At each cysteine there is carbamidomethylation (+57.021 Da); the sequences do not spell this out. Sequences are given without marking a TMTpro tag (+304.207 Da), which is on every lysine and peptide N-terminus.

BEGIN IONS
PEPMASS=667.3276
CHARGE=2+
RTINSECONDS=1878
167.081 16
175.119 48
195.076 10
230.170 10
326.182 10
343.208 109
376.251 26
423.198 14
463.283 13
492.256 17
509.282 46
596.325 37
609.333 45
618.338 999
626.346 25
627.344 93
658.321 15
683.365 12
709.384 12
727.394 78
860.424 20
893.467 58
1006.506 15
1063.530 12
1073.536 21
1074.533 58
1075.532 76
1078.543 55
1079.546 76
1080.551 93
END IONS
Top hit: ASYTPS[Phospho]PAR
Reliability: very strong, 99%
PTMs: phosphorylation on S6
Calculated monoisotopic mass: 1332.6400 Da
Precursor mass error: +0.5 ppm
Explained intensity: 69%
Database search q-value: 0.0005
Order not shown by the fragments: P5-S6, P7-A8
Labelled peaks:
y1 175.119
y3-NH3 326.182
y3 343.208
b1 376.251
b2 463.283
y5-H3PO4 509.282
precursor-H3PO4^2 618.338
b3 626.346
precursor-H2O^2 658.321
b4-H2O 709.384
b4 727.394
y8-H3PO4 860.424
b6-H3PO4 893.467

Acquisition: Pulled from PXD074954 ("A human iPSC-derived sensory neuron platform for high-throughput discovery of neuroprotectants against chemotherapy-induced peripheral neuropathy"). Species sampled: Homo sapiens. Experimental condition: run type: fraction series; extract: Fe-NTA phosphopeptide enrichment; fraction: 23. Digestion enzyme: trypsin. The spectra come from Orbitrap Ascend, and fragmentation was by HCD.